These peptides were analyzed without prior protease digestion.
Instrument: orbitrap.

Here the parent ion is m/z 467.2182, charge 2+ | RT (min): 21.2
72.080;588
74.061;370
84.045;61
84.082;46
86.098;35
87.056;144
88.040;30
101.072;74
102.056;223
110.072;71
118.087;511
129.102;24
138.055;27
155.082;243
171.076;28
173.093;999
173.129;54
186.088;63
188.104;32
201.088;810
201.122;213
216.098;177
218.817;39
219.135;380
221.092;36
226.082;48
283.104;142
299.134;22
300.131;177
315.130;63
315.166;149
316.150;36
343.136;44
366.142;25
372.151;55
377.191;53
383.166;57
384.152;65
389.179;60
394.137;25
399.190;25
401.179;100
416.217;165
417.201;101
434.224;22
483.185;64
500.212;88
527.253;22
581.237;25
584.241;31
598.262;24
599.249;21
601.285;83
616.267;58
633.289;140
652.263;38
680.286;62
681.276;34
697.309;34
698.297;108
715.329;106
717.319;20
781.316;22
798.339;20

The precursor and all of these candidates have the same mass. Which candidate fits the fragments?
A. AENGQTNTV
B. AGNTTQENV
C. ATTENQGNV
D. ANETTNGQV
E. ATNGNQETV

A.

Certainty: very strong
Explained peaks: 118.087 (y1) | 219.135 (y2) | 434.224 (y4) | 201.088 (b2) | 315.130 (b3) | 372.151 (b4) | 500.212 (b5) | 201.122 (y2-H2O) | 315.166 (y3-H2O) | 316.150 (y3-NH3) | 416.217 (y4-H2O) | 417.201 (y4-NH3) | 483.185 (b5-NH3) | 798.339 (b8-H2O) | 173.093 (a2) | 186.088 (internal-GQ) | 188.104 (internal-TN-CO) | 216.098 (internal-TN) | 300.131 (internal-NGQ) | 401.179 (internal-NGQT) | 72.080 (Imm-V) | 74.061 (Imm-T) | 84.045 (Imm-E-H2O) | 87.056 (Imm-N) | 101.072 (Imm-Q) | 102.056 (Imm-E)